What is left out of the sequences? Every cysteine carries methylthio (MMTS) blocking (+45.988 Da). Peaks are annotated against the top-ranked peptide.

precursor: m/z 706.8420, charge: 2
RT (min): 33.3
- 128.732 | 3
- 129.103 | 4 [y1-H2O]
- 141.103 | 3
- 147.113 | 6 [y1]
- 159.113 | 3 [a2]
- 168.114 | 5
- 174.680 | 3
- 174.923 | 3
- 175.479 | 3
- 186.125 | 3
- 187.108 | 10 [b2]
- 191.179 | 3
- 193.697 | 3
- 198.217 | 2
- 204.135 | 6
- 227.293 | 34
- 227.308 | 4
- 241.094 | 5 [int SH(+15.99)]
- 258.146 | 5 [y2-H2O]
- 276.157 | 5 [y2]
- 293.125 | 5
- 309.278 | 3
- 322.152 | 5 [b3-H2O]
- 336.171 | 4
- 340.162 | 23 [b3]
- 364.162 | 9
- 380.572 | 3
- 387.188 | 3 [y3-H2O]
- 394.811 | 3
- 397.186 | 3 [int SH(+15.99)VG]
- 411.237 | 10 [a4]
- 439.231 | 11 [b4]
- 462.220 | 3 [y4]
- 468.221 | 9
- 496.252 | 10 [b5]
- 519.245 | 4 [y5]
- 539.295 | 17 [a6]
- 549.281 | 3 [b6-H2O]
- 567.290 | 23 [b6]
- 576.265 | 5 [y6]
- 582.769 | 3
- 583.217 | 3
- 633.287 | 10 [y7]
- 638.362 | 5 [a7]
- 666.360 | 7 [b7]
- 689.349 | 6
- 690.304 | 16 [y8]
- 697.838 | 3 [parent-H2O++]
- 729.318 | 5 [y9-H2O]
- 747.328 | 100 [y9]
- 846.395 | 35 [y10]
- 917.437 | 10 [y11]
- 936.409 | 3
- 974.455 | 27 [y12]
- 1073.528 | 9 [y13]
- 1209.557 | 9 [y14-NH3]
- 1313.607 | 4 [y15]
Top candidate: VSH(+15.99)VGAVGGGGGGEEK
Confidence in the match: highly likely
PTMs: oxidation on H3
Explained intensity: 76%
Bond coverage: 14 of 15
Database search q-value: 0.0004
Neutral mass: 1411.669 Da
Order taken from the database: G13-E14

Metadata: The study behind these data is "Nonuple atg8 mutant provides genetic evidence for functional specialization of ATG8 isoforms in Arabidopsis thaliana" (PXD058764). Organism(s): Arabidopsis thaliana. Experimental condition: strain: Col-0; material: seedlings, 7-day-old; extract: streptavidin pull-down of biotinylated proteins, on-bead trypsin digest. The proteins underwent trypsin digestion. MS instrument: Orbitrap Exploris 480 | fragmentation: HCD.